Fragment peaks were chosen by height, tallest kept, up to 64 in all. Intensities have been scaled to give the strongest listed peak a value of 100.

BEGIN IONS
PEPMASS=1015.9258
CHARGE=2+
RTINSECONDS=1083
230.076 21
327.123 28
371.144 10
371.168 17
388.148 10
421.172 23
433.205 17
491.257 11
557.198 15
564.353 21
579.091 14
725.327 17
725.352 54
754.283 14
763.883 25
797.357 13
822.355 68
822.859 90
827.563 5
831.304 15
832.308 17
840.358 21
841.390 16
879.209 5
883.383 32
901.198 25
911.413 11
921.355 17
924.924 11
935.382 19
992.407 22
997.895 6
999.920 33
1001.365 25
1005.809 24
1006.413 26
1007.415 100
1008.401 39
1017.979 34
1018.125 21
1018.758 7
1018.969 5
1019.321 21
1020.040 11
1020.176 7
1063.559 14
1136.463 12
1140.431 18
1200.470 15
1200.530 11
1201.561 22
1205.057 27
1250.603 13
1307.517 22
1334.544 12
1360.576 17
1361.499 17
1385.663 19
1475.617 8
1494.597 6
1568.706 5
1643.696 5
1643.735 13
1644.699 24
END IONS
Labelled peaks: y6 725.352; y7 +D 840.358; y8 +A 911.413; y11 +STT 1200.530; y12 +C(cam) 1360.576; y14 +PW 1643.696; y14²⁺ 822.355; b2 +ND 230.076; b4 +GT 388.148; b7 +PWC(cam) 831.304; b9-H2O 1001.365; precursor-NH3²⁺ 1007.415; y14²⁺ 13C 822.859
Suggested sequence: NDGTPWC(cam)STTADYDKDGK
ID confidence: fairly confident
Chemical formula: C84H123N23O34S
Matched intensity: 34%
Backbone bonds with an ion: 7 of 17
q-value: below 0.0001
Protein's organism: Mus musculus

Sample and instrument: Derived from Mus musculus. Conditions of this sample: material: spleen macrophages; health: beta-thalassemia; genotype: Hbbth3/+ (heterozygous beta1/beta2 globin deletion). Proteins were subjected to digestion with trypsin. The instrument used was timsTOF Pro 2.